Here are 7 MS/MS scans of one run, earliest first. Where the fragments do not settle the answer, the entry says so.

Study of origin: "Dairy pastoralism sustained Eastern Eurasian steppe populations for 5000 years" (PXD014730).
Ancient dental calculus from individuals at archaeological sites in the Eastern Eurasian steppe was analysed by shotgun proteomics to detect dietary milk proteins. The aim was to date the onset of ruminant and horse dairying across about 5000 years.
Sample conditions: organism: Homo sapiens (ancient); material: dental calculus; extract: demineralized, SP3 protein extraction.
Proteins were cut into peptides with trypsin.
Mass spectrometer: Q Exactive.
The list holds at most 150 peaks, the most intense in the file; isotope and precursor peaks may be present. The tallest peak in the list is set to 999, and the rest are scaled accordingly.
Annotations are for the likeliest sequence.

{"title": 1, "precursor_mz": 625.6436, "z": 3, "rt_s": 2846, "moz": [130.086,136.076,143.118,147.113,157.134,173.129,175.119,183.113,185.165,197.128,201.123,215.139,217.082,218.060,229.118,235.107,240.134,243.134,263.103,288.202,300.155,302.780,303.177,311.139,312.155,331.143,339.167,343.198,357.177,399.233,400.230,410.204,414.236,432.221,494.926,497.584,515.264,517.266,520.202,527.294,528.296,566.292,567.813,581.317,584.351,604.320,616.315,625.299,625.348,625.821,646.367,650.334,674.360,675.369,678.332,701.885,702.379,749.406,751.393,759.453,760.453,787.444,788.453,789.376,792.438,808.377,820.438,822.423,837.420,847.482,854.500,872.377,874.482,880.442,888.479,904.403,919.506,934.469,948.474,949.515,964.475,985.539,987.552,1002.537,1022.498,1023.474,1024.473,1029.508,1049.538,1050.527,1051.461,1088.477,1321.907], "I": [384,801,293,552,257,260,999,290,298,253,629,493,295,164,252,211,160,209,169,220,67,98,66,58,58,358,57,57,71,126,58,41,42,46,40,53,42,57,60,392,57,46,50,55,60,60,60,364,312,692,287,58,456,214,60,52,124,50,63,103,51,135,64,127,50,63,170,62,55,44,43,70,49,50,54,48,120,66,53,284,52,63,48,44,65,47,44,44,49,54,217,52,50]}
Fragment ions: 130.086 is y1-NH3, 136.076 is imm(Y), 147.113 is y1, 399.233 is b3, 527.294 is b4, 528.296 is b4 M+1, 646.367 is a5, 674.360 is b5, 675.369 is b5 M+1, 759.453 is a6, 760.453 is a6 M+1, 787.444 is b6, 788.453 is b6 M+1, 872.377 is y7, 874.482 is b7, 1002.537 is b8, 1023.474 is y9-CH4SO, 1024.473 is y9-CH4SO M+1
Potential peptides:
- RIEQFLSQNTYM[Oxidation]AEK selected as M+1 (secure, 99%)

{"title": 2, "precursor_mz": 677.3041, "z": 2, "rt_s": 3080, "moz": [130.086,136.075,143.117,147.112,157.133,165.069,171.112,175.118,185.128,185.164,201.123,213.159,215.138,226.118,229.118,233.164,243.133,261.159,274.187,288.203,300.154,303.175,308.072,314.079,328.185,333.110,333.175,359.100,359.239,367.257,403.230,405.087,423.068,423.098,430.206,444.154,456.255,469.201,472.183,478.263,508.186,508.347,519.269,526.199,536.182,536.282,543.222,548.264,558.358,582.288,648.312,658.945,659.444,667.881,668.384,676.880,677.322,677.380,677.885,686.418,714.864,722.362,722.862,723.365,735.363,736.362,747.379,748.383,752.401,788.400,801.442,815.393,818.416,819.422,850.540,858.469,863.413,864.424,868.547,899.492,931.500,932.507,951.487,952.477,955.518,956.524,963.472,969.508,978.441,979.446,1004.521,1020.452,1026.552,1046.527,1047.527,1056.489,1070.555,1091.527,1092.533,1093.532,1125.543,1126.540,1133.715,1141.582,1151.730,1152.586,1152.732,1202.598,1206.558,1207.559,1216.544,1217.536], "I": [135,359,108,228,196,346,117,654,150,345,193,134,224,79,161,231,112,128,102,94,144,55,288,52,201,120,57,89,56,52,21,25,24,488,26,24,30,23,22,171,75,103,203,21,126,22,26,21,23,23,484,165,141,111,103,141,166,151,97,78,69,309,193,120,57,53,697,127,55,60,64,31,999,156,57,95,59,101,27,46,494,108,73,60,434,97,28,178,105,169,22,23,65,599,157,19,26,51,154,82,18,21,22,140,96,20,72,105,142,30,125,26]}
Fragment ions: none made
Potential peptides: no confident match

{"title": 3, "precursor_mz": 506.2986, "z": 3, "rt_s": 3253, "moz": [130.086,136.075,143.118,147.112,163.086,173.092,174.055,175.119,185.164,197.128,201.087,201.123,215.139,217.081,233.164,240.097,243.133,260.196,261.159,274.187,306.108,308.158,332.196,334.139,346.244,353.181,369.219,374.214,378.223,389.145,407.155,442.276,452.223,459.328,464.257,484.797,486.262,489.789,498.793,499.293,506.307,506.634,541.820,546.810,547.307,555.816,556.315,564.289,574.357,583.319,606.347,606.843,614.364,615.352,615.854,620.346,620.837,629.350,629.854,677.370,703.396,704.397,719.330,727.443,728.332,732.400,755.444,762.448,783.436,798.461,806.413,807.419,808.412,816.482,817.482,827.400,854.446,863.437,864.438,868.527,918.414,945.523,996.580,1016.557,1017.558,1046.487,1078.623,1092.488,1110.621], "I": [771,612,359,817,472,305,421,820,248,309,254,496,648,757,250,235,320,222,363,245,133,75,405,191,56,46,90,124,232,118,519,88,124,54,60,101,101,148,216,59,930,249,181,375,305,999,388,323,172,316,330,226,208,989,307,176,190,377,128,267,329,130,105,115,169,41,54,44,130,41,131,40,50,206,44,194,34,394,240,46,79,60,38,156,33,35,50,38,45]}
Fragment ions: 130.086 is y1-NH3, 147.112 is y1, 215.139 is a2, 243.133 is b2, 260.196 is y2, 261.159 is y4^2, 369.219 is b6-H2O^2, 378.223 is b6^2, 489.789 is b8-H2O^2, 498.793 is b8^2, 499.293 is b8^2 M+1, 546.810 is b9-H2O^2, 547.307 is b9-H2O^2 M+1, 555.816 is b9^2, 556.315 is b9^2 M+1, 620.346 is b10-H2O^2, 620.837 is b10-NH3^2, 629.350 is b10^2, 629.854 is b10^2 M+1, 727.443 is a6, 755.444 is b6, 762.448 is y6, 868.527 is b7, 996.580 is b8, 1110.621 is b9
Potential peptides:
- ELVRKD[Methyl]LQNFLK (uncertain, 55%)
- ELVR[Methyl]KDLQNFLK (outside chance, 15%)
- ELVRK[Methyl]DLQNFLK (outside chance, 15%)

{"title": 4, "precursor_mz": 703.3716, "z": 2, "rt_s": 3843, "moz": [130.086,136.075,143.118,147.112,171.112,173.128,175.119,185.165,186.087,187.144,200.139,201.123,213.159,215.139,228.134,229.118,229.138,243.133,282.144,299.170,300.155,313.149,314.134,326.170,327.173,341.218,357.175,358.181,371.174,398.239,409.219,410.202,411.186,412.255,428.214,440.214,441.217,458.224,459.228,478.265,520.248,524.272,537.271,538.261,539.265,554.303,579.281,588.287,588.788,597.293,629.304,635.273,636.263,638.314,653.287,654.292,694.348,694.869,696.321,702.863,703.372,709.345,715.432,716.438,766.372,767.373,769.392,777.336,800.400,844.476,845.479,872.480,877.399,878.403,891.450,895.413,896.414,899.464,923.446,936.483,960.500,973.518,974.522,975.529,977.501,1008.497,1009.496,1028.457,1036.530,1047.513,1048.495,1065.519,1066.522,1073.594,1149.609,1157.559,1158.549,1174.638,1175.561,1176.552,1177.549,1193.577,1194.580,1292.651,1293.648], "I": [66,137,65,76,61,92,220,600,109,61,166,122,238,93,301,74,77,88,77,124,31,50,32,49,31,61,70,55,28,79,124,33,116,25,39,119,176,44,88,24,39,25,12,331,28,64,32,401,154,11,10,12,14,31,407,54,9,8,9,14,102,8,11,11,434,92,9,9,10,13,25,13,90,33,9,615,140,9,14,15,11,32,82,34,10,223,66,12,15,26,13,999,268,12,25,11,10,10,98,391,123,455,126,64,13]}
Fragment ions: none made
Potential peptides: no peptide assigned

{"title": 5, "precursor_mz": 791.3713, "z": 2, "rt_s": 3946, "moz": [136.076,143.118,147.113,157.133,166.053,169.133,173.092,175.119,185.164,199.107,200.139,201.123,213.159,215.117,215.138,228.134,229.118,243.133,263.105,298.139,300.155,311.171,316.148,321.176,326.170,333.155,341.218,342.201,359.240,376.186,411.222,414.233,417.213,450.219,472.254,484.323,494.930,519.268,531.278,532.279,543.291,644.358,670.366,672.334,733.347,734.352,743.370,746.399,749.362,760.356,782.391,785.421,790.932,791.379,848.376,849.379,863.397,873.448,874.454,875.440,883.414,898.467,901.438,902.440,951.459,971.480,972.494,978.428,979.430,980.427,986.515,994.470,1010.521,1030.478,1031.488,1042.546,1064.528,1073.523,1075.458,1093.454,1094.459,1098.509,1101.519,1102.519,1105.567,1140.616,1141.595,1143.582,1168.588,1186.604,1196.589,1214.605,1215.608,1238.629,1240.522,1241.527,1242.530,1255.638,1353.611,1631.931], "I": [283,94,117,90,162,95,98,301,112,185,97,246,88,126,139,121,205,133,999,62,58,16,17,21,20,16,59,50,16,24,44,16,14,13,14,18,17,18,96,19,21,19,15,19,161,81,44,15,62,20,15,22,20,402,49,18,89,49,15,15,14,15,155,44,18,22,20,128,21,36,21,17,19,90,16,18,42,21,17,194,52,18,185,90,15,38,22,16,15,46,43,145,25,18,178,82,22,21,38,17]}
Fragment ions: 175.119 is y1, 200.139 is a2, 228.134 is b2, 341.218 is b3, 359.240 is y3, 376.186 is internal LFN[Deamidated], 519.268 is y4, 749.362 is y6, 863.397 is y7, 978.428 is y8, 979.430 is y8 M+1, 1093.454 is y9, 1094.459 is y9 M+1, 1240.522 is y10, 1241.527 is y10 M+1, 1242.530 is y10 M+2, 1353.611 is y11
Potential peptides:
- NLLFN[Deamidated]DNTEC[Carbamidomethyl]LAR selected as M+1 (favoured, 65%)
- N[Deamidated]LLFN[Deamidated]DNTEC[Carbamidomethyl]LAR (outside chance, 20%)

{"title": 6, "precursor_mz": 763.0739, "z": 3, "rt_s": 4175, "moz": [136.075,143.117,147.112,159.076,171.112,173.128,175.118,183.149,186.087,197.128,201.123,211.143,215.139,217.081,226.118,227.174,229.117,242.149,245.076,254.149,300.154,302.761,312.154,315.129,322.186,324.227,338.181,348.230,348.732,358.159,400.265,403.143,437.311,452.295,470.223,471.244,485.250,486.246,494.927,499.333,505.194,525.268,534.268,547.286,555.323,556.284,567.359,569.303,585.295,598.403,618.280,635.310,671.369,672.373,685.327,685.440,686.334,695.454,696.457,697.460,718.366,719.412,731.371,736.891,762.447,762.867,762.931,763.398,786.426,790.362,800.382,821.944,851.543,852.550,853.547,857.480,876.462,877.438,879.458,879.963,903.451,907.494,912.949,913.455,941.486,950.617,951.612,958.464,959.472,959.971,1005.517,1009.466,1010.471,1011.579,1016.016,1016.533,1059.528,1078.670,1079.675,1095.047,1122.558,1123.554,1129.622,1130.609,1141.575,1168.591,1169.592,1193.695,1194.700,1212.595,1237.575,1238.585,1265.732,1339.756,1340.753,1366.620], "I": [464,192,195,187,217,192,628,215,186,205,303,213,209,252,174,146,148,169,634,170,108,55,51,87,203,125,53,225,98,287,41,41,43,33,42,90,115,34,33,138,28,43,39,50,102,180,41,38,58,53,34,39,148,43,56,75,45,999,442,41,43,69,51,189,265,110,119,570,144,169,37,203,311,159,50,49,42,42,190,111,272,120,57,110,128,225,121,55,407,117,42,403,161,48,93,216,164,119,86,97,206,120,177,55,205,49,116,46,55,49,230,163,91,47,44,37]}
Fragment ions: 147.112 is y1, 217.081 is a2, 245.076 is b2, 254.149 is internal GVP, 315.129 is internal QAD, 348.230 is y6^2, 348.732 is y6^2 M+1, 358.159 is b3, 400.265 is y3, 452.295 is internal PVVR, 471.244 is b4, 499.333 is y4, 598.403 is y5, 618.280 is b5, 695.454 is y6, 696.457 is y6 M+1, 697.460 is y6 M+2, 851.543 is y8, 852.550 is y8 M+1, 853.547 is y8 M+2, 950.617 is y9, 1078.670 is y10, 1079.675 is y10 M+1, 1193.695 is y11, 1194.700 is y11 M+1
Potential peptides:
- DELLM[Oxidation]QFQADQVGVPVVRPK selected as M+2 (secure, 98%)

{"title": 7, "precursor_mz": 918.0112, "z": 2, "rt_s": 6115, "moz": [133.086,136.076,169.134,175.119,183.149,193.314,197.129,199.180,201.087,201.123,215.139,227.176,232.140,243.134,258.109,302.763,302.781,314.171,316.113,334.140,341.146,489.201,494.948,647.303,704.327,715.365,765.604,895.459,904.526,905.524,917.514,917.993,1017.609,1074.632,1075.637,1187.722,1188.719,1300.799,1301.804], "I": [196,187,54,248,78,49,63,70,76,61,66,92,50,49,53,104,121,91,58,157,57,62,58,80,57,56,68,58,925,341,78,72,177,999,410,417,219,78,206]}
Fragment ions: 136.076 is imm(Y), 175.119 is y1, 197.129 is internal TL-H2O, 199.180 is internal LL-CO, 201.087 is internal AE, 215.139 is internal TL, 227.176 is internal LL, 232.140 is y2, 243.134 is internal EL, 258.109 is internal ADA, 314.171 is internal AEL, 316.113 is internal DAE, 334.140 is b3, 647.303 is b6, 904.526 is y8, 905.524 is y8 M+1, 917.514 is precursor^2, 1017.609 is y9, 1074.632 is y10, 1075.637 is y10 M+1, 1187.722 is y11, 1188.719 is y11 M+1, 1300.799 is y12, 1301.804 is y12 M+1
Potential peptides:
- FADAELLGLPYTLVVGR selected as M+1 (secure, 99%)